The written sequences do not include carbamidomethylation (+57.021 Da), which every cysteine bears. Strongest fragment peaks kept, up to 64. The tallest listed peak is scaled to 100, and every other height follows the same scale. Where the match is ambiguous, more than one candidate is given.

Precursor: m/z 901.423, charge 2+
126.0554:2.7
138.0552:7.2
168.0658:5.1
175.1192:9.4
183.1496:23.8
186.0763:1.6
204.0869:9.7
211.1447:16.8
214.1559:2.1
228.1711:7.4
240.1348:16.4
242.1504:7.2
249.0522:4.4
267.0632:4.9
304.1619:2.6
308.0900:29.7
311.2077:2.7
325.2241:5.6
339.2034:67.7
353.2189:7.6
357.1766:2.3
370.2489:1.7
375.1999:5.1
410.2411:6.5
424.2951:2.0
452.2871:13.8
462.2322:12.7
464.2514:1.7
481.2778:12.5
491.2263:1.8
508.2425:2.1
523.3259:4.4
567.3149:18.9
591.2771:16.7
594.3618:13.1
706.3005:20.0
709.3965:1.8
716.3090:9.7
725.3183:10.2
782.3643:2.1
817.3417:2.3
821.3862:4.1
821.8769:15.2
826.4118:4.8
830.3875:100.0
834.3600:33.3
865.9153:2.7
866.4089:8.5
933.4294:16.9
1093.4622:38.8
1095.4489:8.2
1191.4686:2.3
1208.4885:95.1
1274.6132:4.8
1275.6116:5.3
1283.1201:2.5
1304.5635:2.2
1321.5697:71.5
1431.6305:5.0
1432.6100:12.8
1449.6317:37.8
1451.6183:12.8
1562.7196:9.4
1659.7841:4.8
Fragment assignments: 830.39 y14^2 | 1208.49 y10 | 1321.57 y11 | 339.20 int(PLQ) | 1093.46 y9 | 1449.63 y12 | 834.36 y7 | 183.15 int(PL-28) | 706.30 y6 | 567.31 int(PLQID) | 933.43 y8 | 211.14 int(PL) | 591.28 y5 | 240.13 b3 | 821.88 y14-17^2 | 452.29 int(PLQI) | 594.36 b6 | 1432.61 y12-17 | 462.23 y4 | 481.28 b5 | 725.32 y12^2 | 716.31 y12-18^2 | 175.12 y1 | 1562.72 y13 | 353.22 b4 | 242.15 int(LQ) | 410.24 int(APLQ) | 325.22 a4 | 375.20 y3 | 1431.63 y12-18 | 821.39 y14-18^2 | 304.16 y2 | 817.34 y7-17 | 1191.47 y10-17 | 357.18 int(QID) | 214.16 int(LQ-28) | 709.40 b7 | 464.25 b5-17
Ranked matches:
#1 AAPLQIDCVQDESAER (prob. 99%)
Mods: only the fixed ones; Elemental formula: C73H120N22O29S; Monoisotopic mass: 1800.8312 Da; Bond coverage: 14 of 15; From protein: Putative selenium dependent salivary glutathione peroxidase (A0A4D5SAU3); Precursor neutral mass: 1800.831 Da; Peptide ends: one end was not made by the enzyme; Residues the ladder does not order: none

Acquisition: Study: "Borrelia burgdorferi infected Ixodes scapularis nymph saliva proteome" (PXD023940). The proteins had been digested by trypsin. MS/MS acquired on Q Exactive.